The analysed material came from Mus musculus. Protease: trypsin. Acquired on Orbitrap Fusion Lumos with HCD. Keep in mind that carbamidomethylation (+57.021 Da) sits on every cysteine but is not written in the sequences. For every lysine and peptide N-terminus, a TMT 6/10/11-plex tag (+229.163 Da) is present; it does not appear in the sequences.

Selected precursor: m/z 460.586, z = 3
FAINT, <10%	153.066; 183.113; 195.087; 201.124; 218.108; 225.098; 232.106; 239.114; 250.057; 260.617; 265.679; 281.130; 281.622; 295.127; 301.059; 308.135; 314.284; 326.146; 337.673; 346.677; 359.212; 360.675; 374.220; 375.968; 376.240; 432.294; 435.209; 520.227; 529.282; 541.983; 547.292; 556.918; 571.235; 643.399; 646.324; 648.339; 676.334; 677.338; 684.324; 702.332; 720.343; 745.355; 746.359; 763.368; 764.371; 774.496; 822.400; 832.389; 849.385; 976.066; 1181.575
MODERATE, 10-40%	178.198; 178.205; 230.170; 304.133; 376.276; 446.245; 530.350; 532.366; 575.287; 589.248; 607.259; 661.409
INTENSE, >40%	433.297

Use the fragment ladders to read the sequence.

The precursor, m/z 460.586 with charge state 3+, has neutral mass 1378.736 Da.

y ladder as read from the C-terminus, with water plus a proton (19.018) as the base:
y1 376.276: +357.258 = K(+229.16)
y2 433.297: +57.021 = G
y3 530.350: +97.053 = P
Delta mass, final y ion to intact peptide (MH+): 849.39 = residues not identified by this step

b ladder as read from the N-terminus, with a proton (1.007) as the base:
b1 359.212: +358.205 = E with the terminal +229.16
b2 446.245: +87.033 = S
b3 547.292: +101.047 = T
b4 676.334: +129.042 = E
b5 763.368: +87.034 = S

Across the two ladders, b 763.368 to the complement of y 530.350: 87.03 = S

The assignment is ESTESSPGK, and calculation gives its mass as 1378.735 Da.

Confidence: firm
Labelled peaks:
intact tag 230.170
y3++ 265.679
b1 359.212
y1 376.276
y2 433.297
b2 446.245
b3-H2O 529.282
y3 530.350
b3 547.292
a4 648.339
b4 676.334
b5-H2O 745.355
b5 763.368
b6-H2O 832.389